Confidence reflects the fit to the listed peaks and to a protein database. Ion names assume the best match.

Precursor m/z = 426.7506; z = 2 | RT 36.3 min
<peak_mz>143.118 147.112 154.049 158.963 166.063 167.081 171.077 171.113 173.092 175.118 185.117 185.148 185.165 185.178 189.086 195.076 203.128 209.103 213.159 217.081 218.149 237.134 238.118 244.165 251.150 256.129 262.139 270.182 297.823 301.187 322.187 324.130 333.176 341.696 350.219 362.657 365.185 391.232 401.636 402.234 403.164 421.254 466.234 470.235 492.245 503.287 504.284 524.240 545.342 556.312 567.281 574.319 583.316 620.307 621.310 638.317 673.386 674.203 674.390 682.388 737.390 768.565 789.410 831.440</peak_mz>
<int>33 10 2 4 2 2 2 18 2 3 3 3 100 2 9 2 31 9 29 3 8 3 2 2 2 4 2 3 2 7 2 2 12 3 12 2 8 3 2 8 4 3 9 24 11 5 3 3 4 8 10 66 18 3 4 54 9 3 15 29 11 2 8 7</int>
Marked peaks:
  147.112 y1+
  262.139 y2+
  333.176 y3+
  470.235 y4+
  583.316 y5+
  682.388 y6+
  341.696 y6++
  391.232 y7++
  171.113 b2+
  270.182 b3+
  143.118 a2+
  322.187 internal IHA
  324.130 internal HAD
  350.219 internal VIH
  421.254 internal VIHA
Best hit: AVVIHADK, 99%
PTMs: none
Molecular formula: C38H65N11O11
Intensity explained: 26%
Cleavages seen: 7 of 7
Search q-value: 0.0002
Species: Bdellovibrio bacteriovorus
Stretches of unproven order: none
Likely co-fragmented peptide: LVATTM[Oxidation]AK [z=2] - b2+ 213.159, y2+ 218.149, y3+ 365.185, y4+ 466.234, y5+ 567.281, y6+ 638.317, y7+ 737.390

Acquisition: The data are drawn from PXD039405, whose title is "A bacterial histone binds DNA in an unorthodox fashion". Sample details: organism: Bdellovibrio bacteriovorus; material: cells; extract: whole cell extract; method: Q Exactive, HCD, 120 min gradient. The protease here was trypsin. Fragmentation was carried out by HCD.